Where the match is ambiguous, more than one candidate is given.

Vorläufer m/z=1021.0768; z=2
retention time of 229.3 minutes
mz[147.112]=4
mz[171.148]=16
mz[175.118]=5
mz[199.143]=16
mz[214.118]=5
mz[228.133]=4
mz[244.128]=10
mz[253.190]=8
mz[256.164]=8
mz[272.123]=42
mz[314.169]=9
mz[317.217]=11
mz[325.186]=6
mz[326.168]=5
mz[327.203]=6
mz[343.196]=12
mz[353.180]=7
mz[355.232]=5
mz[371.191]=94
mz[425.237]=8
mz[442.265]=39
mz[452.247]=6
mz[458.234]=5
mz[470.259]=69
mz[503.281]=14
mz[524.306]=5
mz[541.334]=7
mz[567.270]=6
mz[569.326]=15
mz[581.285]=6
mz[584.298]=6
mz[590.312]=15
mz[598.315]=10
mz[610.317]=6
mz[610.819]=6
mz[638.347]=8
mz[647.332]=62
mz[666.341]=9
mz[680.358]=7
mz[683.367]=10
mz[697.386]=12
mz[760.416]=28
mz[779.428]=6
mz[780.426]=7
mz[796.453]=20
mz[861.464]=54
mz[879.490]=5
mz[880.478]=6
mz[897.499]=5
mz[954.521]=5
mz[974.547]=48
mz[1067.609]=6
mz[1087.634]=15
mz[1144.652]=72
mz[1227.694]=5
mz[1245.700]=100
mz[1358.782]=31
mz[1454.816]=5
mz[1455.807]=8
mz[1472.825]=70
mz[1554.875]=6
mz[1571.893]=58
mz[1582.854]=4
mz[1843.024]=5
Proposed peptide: VVDGVVNLTGLLTLGSGEGLK
Certainty: 0.99
Modified residues: none; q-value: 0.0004; Neutral mass: 2040.139 Da
Fragment matches: 147.112 -> y1; 317.217 -> y3; 503.281 -> y5; 590.312 -> y6; 647.332 -> y7; 760.416 -> y8; 861.464 -> y9; 974.547 -> y10; 1087.634 -> y11; 1144.652 -> y12; 1245.700 -> y13; 1358.782 -> y14; 1472.825 -> y15; 1571.893 -> y16; 1843.024 -> y19; 199.143 -> b2; 314.169 -> b3; 371.191 -> b4; 470.259 -> b5; 569.326 -> b6; 683.367 -> b7; 796.453 -> b8; 897.499 -> b9; 954.521 -> b10; 1067.609 -> b11; 1227.694 -> y13-H2O; 1454.816 -> y15-H2O; 1455.807 -> y15-NH3; 1554.875 -> y16-NH3; 353.180 -> b4-H2O; 452.247 -> b5-H2O; 666.341 -> b7-NH3; 779.428 -> b8-NH3; 879.490 -> b9-H2O; 880.478 -> b9-NH3; 171.148 -> a2; 343.196 -> a4; 442.265 -> a5; 541.334 -> a6; 214.118 -> int(VN); 228.133 -> int(NL); 256.164 -> int(GVV); 272.123 -> int(VDG); 327.203 -> int(VNL)

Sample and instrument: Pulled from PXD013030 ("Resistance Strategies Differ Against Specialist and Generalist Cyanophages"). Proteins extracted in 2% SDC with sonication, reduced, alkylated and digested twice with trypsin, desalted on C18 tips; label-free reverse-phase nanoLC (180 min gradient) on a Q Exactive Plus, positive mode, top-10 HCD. Experimental condition: organism: Synechococcus; treatment: cyanophage infection. The proteins underwent trypsin digestion. Fragmentation was carried out by HCD.